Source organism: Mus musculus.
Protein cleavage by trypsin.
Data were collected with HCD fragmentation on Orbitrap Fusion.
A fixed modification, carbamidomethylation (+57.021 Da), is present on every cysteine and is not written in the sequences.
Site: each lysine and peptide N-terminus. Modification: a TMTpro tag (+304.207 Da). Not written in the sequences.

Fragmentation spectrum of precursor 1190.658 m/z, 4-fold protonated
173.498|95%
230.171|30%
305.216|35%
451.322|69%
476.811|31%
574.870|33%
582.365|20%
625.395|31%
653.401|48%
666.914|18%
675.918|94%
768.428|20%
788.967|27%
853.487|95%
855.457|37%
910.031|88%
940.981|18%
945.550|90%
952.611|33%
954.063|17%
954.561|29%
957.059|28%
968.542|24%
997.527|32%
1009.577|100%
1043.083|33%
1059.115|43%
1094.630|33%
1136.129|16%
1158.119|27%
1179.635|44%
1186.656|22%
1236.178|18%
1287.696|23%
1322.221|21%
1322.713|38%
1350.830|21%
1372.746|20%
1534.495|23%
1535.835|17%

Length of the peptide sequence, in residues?
Residues: 34.

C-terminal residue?
K, that is, lysine.

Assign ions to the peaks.
m/z 451.32: y1 +K
m/z 582.37: y2 +M
m/z 653.40: y3 +A
m/z 768.43: y4 +D
m/z 855.46: y5 +S
m/z 968.54: y6 +I
m/z 957.06: y12++
m/z 1043.08: y14++ +GD
m/z 1179.64: y17++ +SAN(+0.98)
m/z 1236.18: y18++ +I
m/z 1322.22: y20++ +AT
m/z 952.61: b3 +QSK
m/z 476.81: b3++
m/z 574.87: b5++ +PV
m/z 625.40: b6++ +T
m/z 1350.83: b7 +T
m/z 675.92: b7++
m/z 788.97: b9++ +PE
m/z 853.49: b10++ +E
m/z 910.03: b11++ +I
m/z 945.55: b12++ +A
m/z 1009.58: b13++ +Q
m/z 1059.12: b14++ +V
m/z 1094.63: b15++ +A
m/z 666.91: b7-H2O++
m/z 305.22: whole tag
m/z 1322.71: y20++ 13C

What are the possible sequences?
QSKPVTTPEEIAQVATISAN(+0.98)GDKDIGNIISDAMK (good)

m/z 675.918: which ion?
It is b7++ at m/z 675.918: the first 7 residues (QSKPVTT), charge 2+.

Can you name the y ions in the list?
y1, y2, y3, y4, y5, y6, y12, y14, y17, y18 and y20.